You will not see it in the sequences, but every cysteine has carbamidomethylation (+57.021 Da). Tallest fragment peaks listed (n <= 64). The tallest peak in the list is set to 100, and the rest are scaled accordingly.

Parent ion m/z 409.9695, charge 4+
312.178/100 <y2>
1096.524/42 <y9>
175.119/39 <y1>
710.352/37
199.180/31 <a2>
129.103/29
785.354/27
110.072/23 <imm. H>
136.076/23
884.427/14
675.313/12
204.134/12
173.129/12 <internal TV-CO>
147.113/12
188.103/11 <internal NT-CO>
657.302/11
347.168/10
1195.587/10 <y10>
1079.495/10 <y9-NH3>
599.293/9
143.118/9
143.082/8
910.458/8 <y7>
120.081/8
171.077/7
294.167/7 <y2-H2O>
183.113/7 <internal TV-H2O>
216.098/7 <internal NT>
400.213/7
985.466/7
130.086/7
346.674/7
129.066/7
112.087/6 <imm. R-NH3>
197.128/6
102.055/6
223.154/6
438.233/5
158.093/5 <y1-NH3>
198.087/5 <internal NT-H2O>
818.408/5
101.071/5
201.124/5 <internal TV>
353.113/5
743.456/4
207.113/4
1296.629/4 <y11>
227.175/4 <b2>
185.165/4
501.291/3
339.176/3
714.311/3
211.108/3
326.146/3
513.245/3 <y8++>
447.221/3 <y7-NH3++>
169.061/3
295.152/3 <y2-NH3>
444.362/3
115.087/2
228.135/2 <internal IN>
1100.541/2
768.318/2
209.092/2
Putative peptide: LINTVADRVNNDHR - confident
Formula: C67H113N25O23
Mass error: +2.9 ppm
Explained intensity: 50%
Bond coverage: 8 of 13
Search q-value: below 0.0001
Order not fixed by the main ion series: R8-D12

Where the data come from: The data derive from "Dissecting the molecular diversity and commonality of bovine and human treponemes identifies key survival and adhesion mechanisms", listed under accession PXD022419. Sample conditions: material: cell pellet. The enzyme used for digestion was trypsin. Instrument | Q Exactive.